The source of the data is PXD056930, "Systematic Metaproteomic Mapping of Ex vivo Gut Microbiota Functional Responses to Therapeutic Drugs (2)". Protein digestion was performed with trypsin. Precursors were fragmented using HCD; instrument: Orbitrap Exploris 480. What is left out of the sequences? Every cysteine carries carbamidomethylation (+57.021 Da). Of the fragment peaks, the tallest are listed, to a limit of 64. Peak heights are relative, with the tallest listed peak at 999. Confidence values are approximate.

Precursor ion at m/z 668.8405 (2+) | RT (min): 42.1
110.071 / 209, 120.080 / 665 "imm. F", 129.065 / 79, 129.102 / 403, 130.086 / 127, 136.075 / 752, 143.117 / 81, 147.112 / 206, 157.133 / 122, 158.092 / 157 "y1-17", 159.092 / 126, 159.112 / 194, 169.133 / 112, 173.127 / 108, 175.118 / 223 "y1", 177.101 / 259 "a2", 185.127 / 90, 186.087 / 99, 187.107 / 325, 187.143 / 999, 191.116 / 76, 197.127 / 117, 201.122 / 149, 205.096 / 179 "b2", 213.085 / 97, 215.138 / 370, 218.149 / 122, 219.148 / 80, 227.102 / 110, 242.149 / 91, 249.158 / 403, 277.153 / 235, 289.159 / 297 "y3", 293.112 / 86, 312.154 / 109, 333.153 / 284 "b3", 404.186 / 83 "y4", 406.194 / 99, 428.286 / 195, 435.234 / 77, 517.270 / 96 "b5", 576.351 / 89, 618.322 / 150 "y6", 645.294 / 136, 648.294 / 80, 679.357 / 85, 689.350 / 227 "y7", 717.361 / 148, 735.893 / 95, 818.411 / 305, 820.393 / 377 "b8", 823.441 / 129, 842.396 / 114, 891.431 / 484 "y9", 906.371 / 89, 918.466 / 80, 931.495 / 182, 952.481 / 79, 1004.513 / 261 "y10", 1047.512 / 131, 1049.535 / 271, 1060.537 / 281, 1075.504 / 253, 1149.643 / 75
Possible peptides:
1) GFQLAMATLDGGR, probability 99%
Modifications: none
Formula: C57H93N17O18S
Theoretical neutral mass: 1335.6605 Da
Error: +4.4 ppm
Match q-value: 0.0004
Precursor neutral mass: 1335.666 Da
Residues the ladder does not order: G1-F2
Likely co-fragmented peptide: SVVPEFLQPYR [z=2] - 187.107 b2; 435.234 y3; 823.441 y6; 952.481 y7; 1049.535 y8